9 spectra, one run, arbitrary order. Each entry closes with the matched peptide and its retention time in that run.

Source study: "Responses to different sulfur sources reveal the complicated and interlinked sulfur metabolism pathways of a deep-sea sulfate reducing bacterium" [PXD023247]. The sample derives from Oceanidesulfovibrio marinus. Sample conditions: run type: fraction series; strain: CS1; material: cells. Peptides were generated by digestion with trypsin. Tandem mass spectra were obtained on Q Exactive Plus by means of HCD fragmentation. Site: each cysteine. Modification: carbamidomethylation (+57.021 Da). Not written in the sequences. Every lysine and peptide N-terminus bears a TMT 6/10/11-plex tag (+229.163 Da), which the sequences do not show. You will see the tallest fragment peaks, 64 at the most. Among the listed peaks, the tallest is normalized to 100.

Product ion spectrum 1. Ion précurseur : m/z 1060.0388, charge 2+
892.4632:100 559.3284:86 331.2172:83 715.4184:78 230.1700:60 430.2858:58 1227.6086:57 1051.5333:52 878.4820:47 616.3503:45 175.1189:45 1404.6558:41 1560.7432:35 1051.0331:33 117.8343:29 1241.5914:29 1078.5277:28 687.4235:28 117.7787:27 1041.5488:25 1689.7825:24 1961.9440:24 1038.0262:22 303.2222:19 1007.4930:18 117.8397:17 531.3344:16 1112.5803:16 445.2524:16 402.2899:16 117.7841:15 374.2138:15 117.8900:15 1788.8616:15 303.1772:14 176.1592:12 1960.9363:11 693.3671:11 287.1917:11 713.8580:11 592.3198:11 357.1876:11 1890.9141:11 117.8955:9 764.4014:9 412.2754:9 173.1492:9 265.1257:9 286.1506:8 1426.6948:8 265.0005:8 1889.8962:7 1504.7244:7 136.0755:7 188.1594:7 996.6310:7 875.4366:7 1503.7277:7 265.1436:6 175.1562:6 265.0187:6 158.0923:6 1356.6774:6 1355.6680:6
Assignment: TVEGVYYADQATFAAGAR
Conf.: high, 99%
Lower-ranked matches: n/a
What each peak is:
175.1189: y1
303.1772: y3
374.2138: y4
445.2524: y5
592.3198: y6
693.3671: y7
764.4014: y8
892.4632: y9
1007.4930: y10
1078.5277: y11
1241.5914: y12
1404.6558: y13
1503.7277: y14
1560.7432: y15
1689.7825: y16
1788.8616: y17
331.2172: b1
430.2858: b2
559.3284: b3
616.3503: b4
715.4184: b5
878.4820: b6
1041.5488: b7
1112.5803: b8
1227.6086: b9
1355.6680: b10
1426.6948: b11
158.0923: y1-NH3
286.1506: y3-NH3
357.1876: y4-NH3
875.4366: y9-NH3
412.2754: b2-H2O
303.2222: a1
402.2899: a2
531.3344: a3
687.4235: a5
1051.0331: parent-H2O^2
136.0755: immonium Y
230.1700: tag ion
1051.5333: parent-H2O^2 M+1
1356.6774: b10 M+1
1504.7244: y14 M+1
RT (min): 36.7

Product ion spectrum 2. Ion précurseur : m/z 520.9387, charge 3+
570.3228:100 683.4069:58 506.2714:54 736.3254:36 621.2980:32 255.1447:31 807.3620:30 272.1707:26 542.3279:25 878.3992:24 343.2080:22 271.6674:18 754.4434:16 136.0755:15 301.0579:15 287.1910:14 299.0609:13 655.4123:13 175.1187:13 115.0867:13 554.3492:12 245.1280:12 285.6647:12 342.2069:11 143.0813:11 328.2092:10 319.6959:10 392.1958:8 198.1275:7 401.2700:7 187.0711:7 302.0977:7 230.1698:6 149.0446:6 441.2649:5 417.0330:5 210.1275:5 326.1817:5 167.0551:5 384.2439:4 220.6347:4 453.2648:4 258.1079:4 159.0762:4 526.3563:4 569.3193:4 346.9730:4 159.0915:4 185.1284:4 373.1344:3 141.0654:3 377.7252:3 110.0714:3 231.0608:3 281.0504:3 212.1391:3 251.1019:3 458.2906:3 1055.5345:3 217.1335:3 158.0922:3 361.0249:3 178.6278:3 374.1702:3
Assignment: GPWLAADDYAPR
Conf.: high, 99%
Lower-ranked matches: n/a
What each peak is:
175.1187: y1
272.1707: y2
343.2080: y3
506.2714: y4
621.2980: y5
736.3254: y6
807.3620: y7
878.3992: y8
287.1910: b1
384.2439: b2
570.3228: b3
683.4069: b4
754.4434: b5
1055.5345: b8
158.0922: y1-NH3
255.1447: y2-NH3
326.1817: y3-NH3
245.1280: y4-NH3^2
542.3279: a3
655.4123: a4
115.0867: int AA-CO
143.0813: int AA
159.0762: int AD-CO
185.1284: int LA
187.0711: int AD
231.0608: int DD
258.1079: int AAD
302.0977: int ADD
373.1344: int AADD
136.0755: immonium Y
159.0915: immonium W
230.1698: tag ion
RT (min): 38.2

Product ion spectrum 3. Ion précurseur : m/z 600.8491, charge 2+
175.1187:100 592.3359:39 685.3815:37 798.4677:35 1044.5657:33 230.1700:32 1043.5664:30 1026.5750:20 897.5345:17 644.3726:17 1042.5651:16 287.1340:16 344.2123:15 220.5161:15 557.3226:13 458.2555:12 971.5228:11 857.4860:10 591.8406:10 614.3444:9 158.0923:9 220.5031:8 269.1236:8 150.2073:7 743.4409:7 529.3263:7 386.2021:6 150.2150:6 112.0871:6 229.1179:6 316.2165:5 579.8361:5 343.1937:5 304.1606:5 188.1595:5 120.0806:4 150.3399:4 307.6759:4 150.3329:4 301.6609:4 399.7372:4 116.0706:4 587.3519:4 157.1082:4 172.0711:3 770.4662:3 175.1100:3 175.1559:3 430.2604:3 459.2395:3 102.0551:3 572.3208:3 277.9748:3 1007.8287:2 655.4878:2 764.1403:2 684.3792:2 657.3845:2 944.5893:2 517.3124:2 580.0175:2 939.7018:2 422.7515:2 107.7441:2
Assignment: NNVGALVER
Conf.: high, 99%
Lower-ranked matches: n/a
What each peak is:
175.1187: y1
304.1606: y2
587.3519: y5
644.3726: y6
743.4409: y7
857.4860: y8
344.2123: b1
458.2555: b2
557.3226: b3
614.3444: b4
685.3815: b5
798.4677: b6
897.5345: b7
1026.5750: b8
157.1082: y1-H2O
158.0923: y1-NH3
287.1340: y2-NH3
386.2021: y3-NH3
316.2165: a1
430.2604: a2
529.3263: a3
657.3845: a5
770.4662: a6
591.8406: parent-H2O^2
592.3359: parent-NH3^2
229.1179: int VE
102.0551: immonium E
112.0871: immonium R-NH3
230.1700: tag ion
RT (min): 22.5

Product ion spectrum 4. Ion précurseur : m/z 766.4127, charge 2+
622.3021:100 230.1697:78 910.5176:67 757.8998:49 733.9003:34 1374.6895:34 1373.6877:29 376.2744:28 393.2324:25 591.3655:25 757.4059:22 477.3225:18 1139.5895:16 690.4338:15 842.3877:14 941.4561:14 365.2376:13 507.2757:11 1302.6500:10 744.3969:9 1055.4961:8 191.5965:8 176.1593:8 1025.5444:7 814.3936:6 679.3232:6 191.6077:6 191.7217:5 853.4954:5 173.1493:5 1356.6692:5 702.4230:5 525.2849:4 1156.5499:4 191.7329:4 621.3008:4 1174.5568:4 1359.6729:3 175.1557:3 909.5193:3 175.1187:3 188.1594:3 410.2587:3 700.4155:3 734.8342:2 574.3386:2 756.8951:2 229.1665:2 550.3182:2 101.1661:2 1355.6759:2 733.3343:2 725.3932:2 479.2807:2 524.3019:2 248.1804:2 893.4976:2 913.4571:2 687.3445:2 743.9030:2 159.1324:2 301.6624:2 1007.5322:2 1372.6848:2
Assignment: YNDGYVNTK
Conf.: high, 99%
Lower-ranked matches: n/a
What each peak is:
376.2744: y1
477.3225: y2
591.3655: y3
690.4338: y4
853.4954: y5
910.5176: y6
1025.5444: y7
1139.5895: y8
393.2324: b1
507.2757: b2
622.3021: b3
679.3232: b4
842.3877: b5
941.4561: b6
1055.4961: b7
1156.5499: b8
574.3386: y3-NH3
893.4976: y6-NH3
1007.5322: y7-H2O
365.2376: a1
479.2807: a2
814.3936: a5
913.4571: a6
757.4059: parent-H2O^2
757.8998: parent-NH3^2
230.1697: tag ion
RT (min): 21.4

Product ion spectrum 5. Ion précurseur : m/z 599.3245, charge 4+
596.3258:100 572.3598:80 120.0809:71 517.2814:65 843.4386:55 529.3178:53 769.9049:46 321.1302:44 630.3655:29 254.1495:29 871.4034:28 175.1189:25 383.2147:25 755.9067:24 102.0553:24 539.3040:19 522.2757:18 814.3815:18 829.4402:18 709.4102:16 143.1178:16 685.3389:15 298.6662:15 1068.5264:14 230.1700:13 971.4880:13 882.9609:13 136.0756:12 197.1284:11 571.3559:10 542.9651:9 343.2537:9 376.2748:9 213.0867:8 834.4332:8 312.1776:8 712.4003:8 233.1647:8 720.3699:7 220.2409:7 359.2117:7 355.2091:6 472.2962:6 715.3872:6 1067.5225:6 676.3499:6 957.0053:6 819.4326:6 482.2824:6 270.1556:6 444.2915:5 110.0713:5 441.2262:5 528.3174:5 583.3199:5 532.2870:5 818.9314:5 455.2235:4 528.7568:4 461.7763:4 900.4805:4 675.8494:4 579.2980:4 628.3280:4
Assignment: TADIPEDQRPSVFIGGVAHR
Conf.: high, 99%
Lower-ranked matches: n/a
What each peak is:
175.1189: y1
312.1776: y2
383.2147: y3
482.2824: y4
539.3040: y5
270.1556: y5^2
596.3258: y6
298.6662: y6^2
709.4102: y7
355.2091: y7^2
712.4003: y13^2
834.4332: y15^2
882.9609: y16^2
517.2814: b3
630.3655: b4
971.4880: b7
628.3280: b9^2
720.3699: b11^2
769.9049: b12^2
843.4386: b13^2
957.0053: b16^2
522.2757: y5-NH3
579.2980: y6-NH3
102.0553: immonium E
110.0713: immonium H
120.0809: immonium F
230.1700: tag ion
RT (min): 30.7

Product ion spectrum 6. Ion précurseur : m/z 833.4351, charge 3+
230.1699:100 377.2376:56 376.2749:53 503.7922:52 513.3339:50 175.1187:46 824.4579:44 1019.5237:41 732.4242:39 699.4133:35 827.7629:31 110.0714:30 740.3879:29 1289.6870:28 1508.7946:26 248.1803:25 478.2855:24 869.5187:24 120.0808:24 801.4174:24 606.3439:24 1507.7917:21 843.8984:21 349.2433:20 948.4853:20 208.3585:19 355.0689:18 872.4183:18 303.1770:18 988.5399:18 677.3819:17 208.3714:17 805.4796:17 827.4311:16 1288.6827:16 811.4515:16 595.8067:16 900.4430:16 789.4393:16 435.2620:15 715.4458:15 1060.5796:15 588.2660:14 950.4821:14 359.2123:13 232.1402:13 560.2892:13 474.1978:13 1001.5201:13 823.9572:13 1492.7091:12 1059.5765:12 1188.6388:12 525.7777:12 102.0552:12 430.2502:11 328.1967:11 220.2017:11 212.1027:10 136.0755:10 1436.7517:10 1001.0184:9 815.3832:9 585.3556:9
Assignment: EALEEFAPNFDHGLWHK
Conf.: high, 99%
Lower-ranked matches: n/a
What each peak is:
376.2749: y1
513.3339: y2
699.4133: y3
869.5187: y5
435.2620: y5^2
503.7922: y6^2
740.3879: y10^2
359.2123: b1
430.2502: b2
801.4174: b5
948.4853: b6
1019.5237: b7
1492.7091: b11
815.3832: b12^2
843.8984: b13^2
900.4430: b14^2
1001.5201: b7-H2O
827.4311: parent-H2O^3
827.7629: parent-NH3^3
474.1978: int PNFD
102.0552: immonium E
110.0714: immonium H
120.0808: immonium F
230.1699: tag ion
RT (min): 46.0

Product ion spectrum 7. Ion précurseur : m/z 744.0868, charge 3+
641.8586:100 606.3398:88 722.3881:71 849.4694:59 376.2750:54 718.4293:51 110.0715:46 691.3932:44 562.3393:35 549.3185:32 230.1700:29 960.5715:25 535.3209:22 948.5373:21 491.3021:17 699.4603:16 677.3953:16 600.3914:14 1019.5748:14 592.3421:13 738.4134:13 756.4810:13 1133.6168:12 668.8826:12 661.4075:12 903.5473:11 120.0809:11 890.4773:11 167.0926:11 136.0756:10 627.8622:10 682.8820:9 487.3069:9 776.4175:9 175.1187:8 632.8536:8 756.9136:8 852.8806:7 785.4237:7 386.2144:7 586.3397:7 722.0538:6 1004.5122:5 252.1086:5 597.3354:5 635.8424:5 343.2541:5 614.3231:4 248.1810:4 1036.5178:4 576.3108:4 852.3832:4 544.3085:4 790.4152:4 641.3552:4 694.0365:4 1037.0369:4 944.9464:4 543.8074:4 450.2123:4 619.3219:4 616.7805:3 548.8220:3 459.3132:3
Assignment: GTVLVGFGHNAVMGVADK
Conf.: high, 99%
Lower-ranked matches: n/a
What each peak is:
376.2750: y1
491.3021: y2
562.3393: y3
661.4075: y4
718.4293: y5
849.4694: y6
948.5373: y7
1019.5748: y8
1133.6168: y9
635.8424: y10^2
487.3069: b3
600.3914: b4
699.4603: b5
756.4810: b6
903.5473: b7
960.5715: b8
549.3185: b9^2
606.3398: b10^2
641.8586: b11^2
691.3932: b12^2
756.9136: b13^2
785.4237: b14^2
597.3354: b10-H2O^2
632.8536: b11-H2O^2
682.8820: b12-NH3^2
776.4175: b14-H2O^2
459.3132: a3
738.4134: parent-NH3^3
252.1086: int HN
110.0715: immonium H
120.0809: immonium F
230.1700: tag ion
RT (min): 42.8

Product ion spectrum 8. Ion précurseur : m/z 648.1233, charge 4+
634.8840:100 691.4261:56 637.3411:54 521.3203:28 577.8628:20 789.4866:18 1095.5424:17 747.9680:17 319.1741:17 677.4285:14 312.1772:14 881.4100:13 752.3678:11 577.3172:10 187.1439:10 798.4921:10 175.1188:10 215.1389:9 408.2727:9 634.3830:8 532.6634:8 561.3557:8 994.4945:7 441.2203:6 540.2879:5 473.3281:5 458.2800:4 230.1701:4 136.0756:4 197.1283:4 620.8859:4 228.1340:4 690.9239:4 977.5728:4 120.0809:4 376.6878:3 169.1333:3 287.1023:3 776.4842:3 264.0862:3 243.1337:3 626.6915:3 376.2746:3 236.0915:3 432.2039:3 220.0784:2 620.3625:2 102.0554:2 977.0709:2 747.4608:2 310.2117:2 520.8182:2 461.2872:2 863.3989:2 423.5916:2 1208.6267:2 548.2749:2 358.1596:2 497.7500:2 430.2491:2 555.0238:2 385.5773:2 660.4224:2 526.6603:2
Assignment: IDKPEINIITLEDPVEHR
Conf.: high, 99%
Lower-ranked matches: n/a
What each peak is:
175.1188: y1
312.1772: y2
441.2203: y3
540.2879: y4
637.3411: y5
319.1741: y5^2
752.3678: y6
376.6878: y6^2
881.4100: y7
994.4945: y8
497.7500: y8^2
1095.5424: y9
548.2749: y9^2
1208.6267: y10
458.2800: b2
408.2727: b3^2
521.3203: b5^2
577.8628: b6^2
634.8840: b7^2
691.4261: b8^2
747.9680: b9^2
798.4921: b10^2
977.0709: b13^2
863.3989: y7-H2O
432.2039: y7-H2O^2
789.4866: b10-H2O^2
169.1333: int PV-CO
187.1439: int IT-CO
197.1283: int PV
215.1389: int IT
228.1340: int IN
243.1337: int EI
358.1596: int LED
102.0554: immonium E
230.1701: tag ion
977.5728: b13^2 M+1
RT (min): 45.3

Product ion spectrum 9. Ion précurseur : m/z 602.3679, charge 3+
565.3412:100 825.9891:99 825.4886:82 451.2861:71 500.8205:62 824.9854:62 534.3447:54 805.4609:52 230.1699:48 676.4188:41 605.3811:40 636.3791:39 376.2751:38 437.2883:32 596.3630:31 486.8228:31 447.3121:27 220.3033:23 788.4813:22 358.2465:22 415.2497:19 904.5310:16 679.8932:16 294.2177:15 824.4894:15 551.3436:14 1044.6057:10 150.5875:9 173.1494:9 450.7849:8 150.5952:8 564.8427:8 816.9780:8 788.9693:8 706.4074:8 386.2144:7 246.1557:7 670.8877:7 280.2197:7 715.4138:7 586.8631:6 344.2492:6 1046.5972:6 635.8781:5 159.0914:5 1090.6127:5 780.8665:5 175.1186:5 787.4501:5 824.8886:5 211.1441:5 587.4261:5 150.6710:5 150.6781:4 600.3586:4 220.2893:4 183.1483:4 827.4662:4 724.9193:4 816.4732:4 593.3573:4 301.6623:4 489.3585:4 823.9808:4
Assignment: KQWVEAASAK
Conf.: high, 99%
Lower-ranked matches: n/a
What each peak is:
376.2751: y1
447.3121: y2
534.3447: y3
605.3811: y4
676.4188: y5
805.4609: y6
904.5310: y7
1090.6127: y8
587.4261: b1
294.2177: b1^2
358.2465: b2^2
451.2861: b3^2
500.8205: b4^2
565.3412: b5^2
636.3791: b7^2
679.8932: b8^2
715.4138: b9^2
787.4501: y6-H2O
670.8877: b8-H2O^2
706.4074: b9-H2O^2
596.3630: parent-H2O^3
159.0914: immonium W
230.1699: tag ion
RT (min): 28.5